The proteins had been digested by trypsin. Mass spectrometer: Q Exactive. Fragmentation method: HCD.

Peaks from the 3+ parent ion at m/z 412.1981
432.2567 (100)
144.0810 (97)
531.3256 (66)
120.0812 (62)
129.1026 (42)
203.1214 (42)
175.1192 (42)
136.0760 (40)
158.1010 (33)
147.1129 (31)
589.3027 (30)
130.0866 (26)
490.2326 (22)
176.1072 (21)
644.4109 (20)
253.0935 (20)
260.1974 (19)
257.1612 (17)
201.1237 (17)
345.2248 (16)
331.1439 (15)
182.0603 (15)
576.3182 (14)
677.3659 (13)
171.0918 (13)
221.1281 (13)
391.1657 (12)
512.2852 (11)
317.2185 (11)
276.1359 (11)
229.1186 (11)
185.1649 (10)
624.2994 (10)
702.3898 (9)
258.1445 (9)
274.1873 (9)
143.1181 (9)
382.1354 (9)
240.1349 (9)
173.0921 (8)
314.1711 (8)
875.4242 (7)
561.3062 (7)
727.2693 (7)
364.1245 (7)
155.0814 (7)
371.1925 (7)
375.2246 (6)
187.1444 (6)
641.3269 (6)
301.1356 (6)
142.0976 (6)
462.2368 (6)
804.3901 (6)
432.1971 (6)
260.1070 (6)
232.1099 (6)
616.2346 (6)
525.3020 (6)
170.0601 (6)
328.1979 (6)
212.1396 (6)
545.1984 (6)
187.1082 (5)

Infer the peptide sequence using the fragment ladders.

The precursor has m/z 412.1981 and charge 3+, which gives a neutral mass of 1233.572 Da.

With water plus a proton (19.018) as the starting point, the y ladder from the C-terminus reads:
y1 147.1129: +128.0951 = K
y2 260.1974: +113.0845 = L/I
y3 375.2246: +115.0272 = D
y4 512.2852: +137.0606 = H
y5 641.3269: +129.0417 = E
y6 804.3901: +163.0632 = Y
y7 875.4242: +71.0341 = A
The gap from the last y ion to the whole peptide (MH+) is 359.16, which corresponds to an open gap

That gives (359.16 Da)AYEHDLK; these steps do not settle the rest. L = Leu or Ile.

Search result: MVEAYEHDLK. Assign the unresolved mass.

359.16: MVE, 359.151 by calculation
Total: 1233.570 Da calculated, 1233.572 Da from the precursor.

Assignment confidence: almost certain
Peak annotations:
y1-H2O 129.1026
y1-NH3 130.0866
imm. Y 136.0760
y1 147.1129
a2 203.1214
y2 260.1974
y3 375.2246
y4 512.2852
y5-NH3 624.2994
y5 641.3269
y6 804.3901
y7 875.4242